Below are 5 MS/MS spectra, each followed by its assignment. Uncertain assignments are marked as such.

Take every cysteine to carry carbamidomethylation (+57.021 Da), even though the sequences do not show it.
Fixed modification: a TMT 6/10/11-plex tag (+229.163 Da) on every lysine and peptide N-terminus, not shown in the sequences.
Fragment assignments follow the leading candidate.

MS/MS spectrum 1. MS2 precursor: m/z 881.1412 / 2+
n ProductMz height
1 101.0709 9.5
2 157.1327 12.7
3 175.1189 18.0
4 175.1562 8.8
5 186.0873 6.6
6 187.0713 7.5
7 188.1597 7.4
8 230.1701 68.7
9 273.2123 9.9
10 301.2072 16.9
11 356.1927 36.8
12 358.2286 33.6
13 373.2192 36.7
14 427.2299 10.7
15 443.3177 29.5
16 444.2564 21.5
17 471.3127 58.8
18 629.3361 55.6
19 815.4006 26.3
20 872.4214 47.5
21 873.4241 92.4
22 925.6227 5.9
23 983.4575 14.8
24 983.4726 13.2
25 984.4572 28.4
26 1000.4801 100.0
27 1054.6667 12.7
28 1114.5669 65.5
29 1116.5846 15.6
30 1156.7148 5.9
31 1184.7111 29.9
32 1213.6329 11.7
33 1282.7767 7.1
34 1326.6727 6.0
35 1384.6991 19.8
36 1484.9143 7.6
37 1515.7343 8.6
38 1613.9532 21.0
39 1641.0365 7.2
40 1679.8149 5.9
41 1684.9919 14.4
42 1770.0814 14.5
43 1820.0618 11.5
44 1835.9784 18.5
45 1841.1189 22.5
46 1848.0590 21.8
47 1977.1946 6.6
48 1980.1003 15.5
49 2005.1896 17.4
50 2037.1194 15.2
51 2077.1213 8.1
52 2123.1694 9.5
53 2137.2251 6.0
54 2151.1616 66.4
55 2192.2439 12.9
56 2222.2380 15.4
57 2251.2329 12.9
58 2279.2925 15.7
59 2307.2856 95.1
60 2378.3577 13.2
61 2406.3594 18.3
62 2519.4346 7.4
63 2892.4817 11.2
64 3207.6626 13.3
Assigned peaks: no assignments
Likeliest peptide: unknown

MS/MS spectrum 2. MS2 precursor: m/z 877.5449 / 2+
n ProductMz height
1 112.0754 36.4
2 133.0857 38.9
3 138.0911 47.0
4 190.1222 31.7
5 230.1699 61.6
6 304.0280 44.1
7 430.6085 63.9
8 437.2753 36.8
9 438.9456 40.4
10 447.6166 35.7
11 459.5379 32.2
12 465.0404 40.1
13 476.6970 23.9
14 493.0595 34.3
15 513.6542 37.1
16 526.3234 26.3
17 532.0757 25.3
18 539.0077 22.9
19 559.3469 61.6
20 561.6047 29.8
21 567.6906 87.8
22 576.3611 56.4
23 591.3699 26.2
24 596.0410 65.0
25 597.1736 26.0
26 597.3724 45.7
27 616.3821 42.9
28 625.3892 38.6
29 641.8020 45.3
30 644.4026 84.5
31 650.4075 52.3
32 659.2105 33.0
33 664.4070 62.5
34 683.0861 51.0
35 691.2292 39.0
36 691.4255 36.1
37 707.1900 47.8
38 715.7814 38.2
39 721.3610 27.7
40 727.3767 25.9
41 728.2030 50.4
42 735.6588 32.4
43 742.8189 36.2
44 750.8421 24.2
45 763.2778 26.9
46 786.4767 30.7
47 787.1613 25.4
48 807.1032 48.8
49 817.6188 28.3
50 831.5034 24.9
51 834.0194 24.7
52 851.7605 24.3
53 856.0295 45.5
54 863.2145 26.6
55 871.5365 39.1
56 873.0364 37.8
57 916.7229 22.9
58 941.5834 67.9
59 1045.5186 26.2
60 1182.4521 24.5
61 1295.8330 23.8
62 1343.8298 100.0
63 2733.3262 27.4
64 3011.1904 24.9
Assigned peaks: no assignments
Likeliest peptide: unidentified

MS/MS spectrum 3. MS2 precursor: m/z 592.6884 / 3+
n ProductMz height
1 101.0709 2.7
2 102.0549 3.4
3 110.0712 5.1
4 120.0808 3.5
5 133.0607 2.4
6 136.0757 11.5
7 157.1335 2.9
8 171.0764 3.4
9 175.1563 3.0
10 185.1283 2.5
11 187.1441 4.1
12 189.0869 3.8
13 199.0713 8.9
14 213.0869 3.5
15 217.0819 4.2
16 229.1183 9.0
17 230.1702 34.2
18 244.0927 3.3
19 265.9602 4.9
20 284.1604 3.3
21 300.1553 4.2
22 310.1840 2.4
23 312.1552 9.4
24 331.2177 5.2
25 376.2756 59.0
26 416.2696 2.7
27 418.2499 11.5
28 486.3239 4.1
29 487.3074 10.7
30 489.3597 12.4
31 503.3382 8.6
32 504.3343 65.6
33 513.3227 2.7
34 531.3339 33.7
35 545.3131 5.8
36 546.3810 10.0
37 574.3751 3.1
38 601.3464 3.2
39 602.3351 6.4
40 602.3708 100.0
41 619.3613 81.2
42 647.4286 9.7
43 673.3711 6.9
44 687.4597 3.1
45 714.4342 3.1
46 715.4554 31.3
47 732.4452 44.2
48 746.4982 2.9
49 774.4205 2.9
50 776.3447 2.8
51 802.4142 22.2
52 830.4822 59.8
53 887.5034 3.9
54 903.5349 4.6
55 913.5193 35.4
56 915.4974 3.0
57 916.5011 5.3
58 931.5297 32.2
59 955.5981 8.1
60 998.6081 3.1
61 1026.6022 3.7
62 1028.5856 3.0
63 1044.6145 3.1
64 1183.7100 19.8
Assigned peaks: no assignments
Likeliest peptide: no reliable match

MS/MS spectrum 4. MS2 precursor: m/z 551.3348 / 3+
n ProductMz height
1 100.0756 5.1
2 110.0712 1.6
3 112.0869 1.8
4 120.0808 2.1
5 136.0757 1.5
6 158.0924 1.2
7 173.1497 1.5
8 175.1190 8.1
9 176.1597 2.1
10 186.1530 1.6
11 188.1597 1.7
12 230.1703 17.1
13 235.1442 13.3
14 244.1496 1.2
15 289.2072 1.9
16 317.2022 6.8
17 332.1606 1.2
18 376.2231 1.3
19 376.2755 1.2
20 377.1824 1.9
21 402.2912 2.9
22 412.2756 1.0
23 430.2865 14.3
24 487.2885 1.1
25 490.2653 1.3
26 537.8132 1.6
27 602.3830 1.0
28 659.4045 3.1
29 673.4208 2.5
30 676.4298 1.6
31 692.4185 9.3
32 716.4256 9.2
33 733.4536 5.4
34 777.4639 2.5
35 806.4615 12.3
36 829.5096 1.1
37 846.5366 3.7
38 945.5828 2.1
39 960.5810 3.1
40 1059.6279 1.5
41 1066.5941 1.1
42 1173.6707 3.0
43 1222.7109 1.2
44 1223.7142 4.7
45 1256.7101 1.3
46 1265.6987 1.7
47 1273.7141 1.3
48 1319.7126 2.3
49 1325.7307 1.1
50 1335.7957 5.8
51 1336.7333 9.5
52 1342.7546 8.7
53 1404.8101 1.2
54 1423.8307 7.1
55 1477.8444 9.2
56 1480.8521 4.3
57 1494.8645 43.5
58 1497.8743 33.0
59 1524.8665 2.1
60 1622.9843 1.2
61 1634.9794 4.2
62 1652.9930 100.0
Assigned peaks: no assignments
Likeliest peptide: none found

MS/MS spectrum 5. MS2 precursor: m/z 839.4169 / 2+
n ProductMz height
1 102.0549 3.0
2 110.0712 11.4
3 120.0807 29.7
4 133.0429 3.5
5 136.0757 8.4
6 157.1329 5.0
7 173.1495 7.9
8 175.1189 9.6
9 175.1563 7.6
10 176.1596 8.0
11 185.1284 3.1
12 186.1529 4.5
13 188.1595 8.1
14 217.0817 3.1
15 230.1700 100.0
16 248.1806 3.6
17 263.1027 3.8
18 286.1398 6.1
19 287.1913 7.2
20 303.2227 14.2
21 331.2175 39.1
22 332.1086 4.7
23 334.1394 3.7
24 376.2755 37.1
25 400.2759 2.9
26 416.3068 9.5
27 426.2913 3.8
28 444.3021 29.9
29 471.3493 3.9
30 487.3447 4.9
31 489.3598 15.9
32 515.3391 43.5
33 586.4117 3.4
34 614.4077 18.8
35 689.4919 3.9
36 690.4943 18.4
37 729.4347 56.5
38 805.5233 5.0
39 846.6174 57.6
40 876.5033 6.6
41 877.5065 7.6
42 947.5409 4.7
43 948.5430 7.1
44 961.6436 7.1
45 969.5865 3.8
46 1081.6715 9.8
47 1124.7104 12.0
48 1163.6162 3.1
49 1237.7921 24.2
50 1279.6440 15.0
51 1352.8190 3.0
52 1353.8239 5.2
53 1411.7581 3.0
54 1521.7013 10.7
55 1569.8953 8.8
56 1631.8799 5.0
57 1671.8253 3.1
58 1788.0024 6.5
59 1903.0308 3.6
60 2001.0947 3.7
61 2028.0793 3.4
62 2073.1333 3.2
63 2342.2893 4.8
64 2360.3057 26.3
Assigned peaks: 102.0549 -> immonium E | 120.0807 -> immonium F | 133.0429 -> immonium C(cam) | 175.1189 -> y1 | 230.1700 -> tag ion
Likeliest peptide: FGTFLFNCESAR, speculative

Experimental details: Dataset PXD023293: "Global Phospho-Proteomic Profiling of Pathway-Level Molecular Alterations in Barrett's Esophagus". Source organism: Homo sapiens. Protease: trypsin. Instrument used: Q Exactive HF-X. Multiply charged fragments may be listed at their singly charged m/z, since the data were charge-deconvoluted.